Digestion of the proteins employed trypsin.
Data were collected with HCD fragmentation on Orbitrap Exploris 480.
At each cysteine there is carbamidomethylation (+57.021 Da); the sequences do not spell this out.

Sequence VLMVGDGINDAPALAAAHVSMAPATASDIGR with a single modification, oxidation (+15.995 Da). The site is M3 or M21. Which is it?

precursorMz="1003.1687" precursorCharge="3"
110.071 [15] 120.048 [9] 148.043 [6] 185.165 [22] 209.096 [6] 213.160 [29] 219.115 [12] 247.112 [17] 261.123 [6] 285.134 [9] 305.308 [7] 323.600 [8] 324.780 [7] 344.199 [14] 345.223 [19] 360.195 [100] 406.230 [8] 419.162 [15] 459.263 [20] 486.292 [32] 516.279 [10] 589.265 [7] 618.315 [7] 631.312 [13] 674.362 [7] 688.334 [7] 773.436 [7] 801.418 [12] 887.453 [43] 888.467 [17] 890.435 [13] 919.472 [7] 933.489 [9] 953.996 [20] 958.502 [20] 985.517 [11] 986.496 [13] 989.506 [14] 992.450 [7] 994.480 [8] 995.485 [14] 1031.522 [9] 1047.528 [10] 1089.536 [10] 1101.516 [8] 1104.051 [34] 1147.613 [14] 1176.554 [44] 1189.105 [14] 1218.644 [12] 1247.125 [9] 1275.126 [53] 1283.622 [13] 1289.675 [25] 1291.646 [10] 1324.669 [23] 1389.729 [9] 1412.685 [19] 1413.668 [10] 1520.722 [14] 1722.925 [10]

Site: M3. Peptide: VLM[+15.9949]VGDGINDAPALAAAHVSMAPATASDIGR. A fit to b3 at 360.195, y12 at 1176.554 and y27^2 at 1275.126 is obtained with M3 and not with M21.

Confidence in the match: 0.99
Fragment assignments:
H immonium: 110.07
a2: 185.17
b2: 213.16
M[+15.9949]V-CO internal: 219.12
M[+15.9949]V internal: 247.11
y3: 345.22
b3: 360.20
M[+15.9949]VGD internal: 419.16
b4: 459.26
b5: 516.28
y6: 618.32
b6: 631.31
b7: 688.33
b8: 801.42
y9: 887.45
y20^2: 954.00
y10: 958.50
y21^2: 989.51
y11: 1089.54
b11: 1101.52
y23^2: 1104.05
y12: 1176.55
y25^2: 1189.11
y27^2: 1275.13
y28^2: 1324.67
b15-CH4SO: 1389.73
y14: 1412.69